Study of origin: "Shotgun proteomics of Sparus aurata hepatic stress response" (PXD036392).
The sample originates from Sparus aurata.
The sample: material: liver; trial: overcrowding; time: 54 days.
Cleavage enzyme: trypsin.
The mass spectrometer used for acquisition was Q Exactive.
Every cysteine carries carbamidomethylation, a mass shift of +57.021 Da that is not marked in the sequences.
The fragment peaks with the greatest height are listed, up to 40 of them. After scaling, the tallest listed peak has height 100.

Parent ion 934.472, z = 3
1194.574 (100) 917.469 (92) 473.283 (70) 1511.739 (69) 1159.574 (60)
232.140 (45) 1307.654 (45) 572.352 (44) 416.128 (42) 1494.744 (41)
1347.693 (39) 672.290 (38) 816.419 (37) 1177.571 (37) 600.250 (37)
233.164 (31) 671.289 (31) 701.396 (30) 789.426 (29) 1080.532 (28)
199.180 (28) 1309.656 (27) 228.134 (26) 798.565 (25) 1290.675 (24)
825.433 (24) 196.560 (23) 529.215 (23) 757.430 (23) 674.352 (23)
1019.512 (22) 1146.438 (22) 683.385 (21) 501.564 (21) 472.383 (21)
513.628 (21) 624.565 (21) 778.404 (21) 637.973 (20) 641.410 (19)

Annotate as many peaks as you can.
232.140	y2 +GR
473.283	y5 +GAI
572.352	y6 +V
701.396	y7 +E
816.419	y8 +D
917.469	y9 +T
1080.532	y10 +Y
1194.574	y11 +N
1307.654	y12 +L
1511.739	y14 +GF
789.426	b7
1019.512	b9 +TE
1177.571	b11 +AS
1290.675	b12 +I
1347.693	b13 +G
674.352	b13++
1494.744	b14 +F
683.385	y7-H2O
1159.574	b11-H2O
228.134	LN internal

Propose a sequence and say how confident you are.
IREGYGLTEASIGFLNYTDEVGAIGR
Reliability: 0.99

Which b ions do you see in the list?
b7, b9, b11, b12, b13 and b14.

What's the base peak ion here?
m/z 1194.574 represents y11, namely the last 11 residues (NYTDEVGAIGR), charge 1+.